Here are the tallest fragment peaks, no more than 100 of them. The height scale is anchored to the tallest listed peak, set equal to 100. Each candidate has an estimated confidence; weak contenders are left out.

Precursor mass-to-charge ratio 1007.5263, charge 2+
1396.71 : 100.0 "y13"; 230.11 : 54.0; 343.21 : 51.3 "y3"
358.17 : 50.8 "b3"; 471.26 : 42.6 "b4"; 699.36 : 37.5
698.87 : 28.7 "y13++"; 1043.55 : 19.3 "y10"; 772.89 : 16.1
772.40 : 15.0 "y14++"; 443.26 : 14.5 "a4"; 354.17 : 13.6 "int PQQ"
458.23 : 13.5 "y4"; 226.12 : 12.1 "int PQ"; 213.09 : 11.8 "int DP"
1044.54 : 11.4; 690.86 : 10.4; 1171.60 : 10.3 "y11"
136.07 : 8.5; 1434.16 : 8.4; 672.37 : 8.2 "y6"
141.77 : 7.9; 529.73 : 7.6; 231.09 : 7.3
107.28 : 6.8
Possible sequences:
#1 [Gln->pyro-Glu]-QFVLFPQQSGNLTIDPAR | 90%
Modifications: cyclisation to pyroglutamate on the N-terminus | Precursor mass error: +3.0 ppm | Precursor neutral mass: 2013.038 Da | Order not shown by the fragments: Q1-V3, P6-Q7, S9-L12, T13-I14, P16-R18

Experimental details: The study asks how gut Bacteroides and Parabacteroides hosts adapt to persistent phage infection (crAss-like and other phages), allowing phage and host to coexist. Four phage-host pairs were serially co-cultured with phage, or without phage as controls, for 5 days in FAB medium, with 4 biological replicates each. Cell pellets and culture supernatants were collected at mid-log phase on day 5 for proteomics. Proteolysis: trypsin. Tandem mass spectra were obtained on Orbitrap Exploris 480 by means of HCD fragmentation.